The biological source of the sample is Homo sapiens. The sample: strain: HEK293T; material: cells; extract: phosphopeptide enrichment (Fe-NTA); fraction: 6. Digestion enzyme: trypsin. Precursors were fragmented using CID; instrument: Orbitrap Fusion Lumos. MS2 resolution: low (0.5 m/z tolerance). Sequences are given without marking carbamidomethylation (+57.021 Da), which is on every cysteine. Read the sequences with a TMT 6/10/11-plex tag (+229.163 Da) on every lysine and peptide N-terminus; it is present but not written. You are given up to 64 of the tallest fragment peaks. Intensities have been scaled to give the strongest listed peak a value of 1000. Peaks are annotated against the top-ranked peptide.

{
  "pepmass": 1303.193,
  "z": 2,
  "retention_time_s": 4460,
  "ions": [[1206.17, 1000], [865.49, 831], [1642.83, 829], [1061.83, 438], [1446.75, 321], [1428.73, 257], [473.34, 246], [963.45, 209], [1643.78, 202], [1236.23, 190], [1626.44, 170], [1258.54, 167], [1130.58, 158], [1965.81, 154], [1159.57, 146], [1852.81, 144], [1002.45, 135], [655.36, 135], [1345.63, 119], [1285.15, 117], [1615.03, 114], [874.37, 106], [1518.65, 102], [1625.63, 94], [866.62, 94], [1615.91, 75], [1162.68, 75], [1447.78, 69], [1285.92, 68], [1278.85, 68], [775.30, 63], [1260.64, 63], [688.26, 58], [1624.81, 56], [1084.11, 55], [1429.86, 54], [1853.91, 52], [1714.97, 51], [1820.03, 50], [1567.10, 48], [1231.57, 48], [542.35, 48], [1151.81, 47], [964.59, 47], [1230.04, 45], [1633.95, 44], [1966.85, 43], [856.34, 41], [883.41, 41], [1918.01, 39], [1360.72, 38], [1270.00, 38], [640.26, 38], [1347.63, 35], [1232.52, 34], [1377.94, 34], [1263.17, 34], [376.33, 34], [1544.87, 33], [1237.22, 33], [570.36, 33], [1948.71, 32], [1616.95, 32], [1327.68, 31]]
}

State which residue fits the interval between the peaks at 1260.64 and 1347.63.
The match is serine (S): gap 86.99, residue mass 87.03.

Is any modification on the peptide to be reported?
Yes, it carries phosphorylation on S17.

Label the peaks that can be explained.
865.49 y6-H3PO4; 1642.83 b13; 1061.83 y8-H3PO4; 1446.75 b11; 1428.73 b11-H2O; 473.34 y2; 963.45 y6; 1643.78 b13 13C; 1258.54 b9; 1130.58 b8; 1965.81 b16; 1159.57 y8; 1852.81 b15; 1002.45 b7; 655.36 y4-H3PO4; 1345.63 b10; 874.37 b6; 1625.63 b13-NH3; 866.62 y6-H3PO4 13C; 1162.68 y9-H3PO4; 1447.78 b11 13C; 775.30 b5; 1260.64 y9; 688.26 b4; 1624.81 b13-H2O; 1429.86 b11-H2O 13C; 1853.91 b15 13C; 1820.03 y15-H3PO4; 542.35 y3-H3PO4; 1633.95 y13-H3PO4; 1966.85 b16 13C; 856.34 b6-H2O; 1918.01 y15; 640.26 y3; 1347.63 y10; 1377.94 y11-H3PO4; 376.33 y1; 1327.68 b10-H2O

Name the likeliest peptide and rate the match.
1. ELSESVQQQSTPVPLIS[+79.9663]PK	very strong

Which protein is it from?
MYND-type zinc finger-containing chromatin reader ZMYND8 (ZMYND8, Q9ULU4), residues 531 to 549.

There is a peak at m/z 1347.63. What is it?
It is y10 at m/z 1347.63: the last 10 residues (STPVPLISPK), charge 1+.

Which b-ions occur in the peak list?
b4, b5, b6, b7, b8, b9, b10, b11, b13, b15 and b16.